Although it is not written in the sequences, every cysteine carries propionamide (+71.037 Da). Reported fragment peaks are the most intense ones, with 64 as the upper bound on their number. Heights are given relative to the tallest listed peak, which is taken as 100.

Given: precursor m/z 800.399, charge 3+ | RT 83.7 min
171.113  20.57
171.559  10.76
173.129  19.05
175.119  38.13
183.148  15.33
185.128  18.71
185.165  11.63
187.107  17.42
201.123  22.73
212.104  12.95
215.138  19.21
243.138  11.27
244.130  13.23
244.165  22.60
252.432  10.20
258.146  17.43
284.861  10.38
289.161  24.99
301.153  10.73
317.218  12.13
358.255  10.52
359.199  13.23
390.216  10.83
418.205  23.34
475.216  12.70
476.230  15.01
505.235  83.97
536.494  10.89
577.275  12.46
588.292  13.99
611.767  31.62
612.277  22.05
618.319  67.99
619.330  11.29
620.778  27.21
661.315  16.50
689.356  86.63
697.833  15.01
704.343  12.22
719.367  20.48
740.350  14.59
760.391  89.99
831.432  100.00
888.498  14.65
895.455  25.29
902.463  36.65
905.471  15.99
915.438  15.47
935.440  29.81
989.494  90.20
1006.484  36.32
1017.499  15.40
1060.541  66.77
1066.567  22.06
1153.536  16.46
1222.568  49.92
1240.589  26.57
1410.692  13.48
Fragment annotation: y1 175.119; y2 289.161; y3 418.205; y4 505.235; y5 618.319; y6 689.356; y7 760.391; y8 831.432; y9 902.463; y10 989.494; y11 1060.541; b3 390.216; b6 719.367; b8 935.440; b9 1006.484; b10 1153.536; b10++ 577.275; b11 1240.589; b13 1410.692; y5-NH3++ 301.153; b11-H2O 1222.568; b11-NH3++ 612.277; b12-H2O++ 661.315; b14-H2O++ 740.350; internal VA 171.113; internal SL-CO 173.129; internal AL 185.128; internal SV 187.107; internal SL 201.123; internal SVA 258.146
Proposed sequence: KNFESLSEAFSVASAAAALSENR
ID confidence: 99%
Modifications: none
Intensity explained: 72%
Bonds covered: 17 of 22
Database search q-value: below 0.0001
Protein match: Dolichyl-diphosphooligosaccharide--protein glycosyltransferase subunit 2 (RPN2, Q3SZI6)
Organism: Bos taurus
Order not fixed by the main ion series: K1-F3, E4-L6, S7-E8

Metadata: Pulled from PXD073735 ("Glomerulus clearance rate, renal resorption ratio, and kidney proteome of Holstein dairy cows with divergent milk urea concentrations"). The sample originates from Bos taurus. Sample details: strain: German Holstein; material: kidney cortex and medulla; medium: total mixed ration, 15% crude protein. Digest: trypsin. The peptides were measured on Q Exactive HF.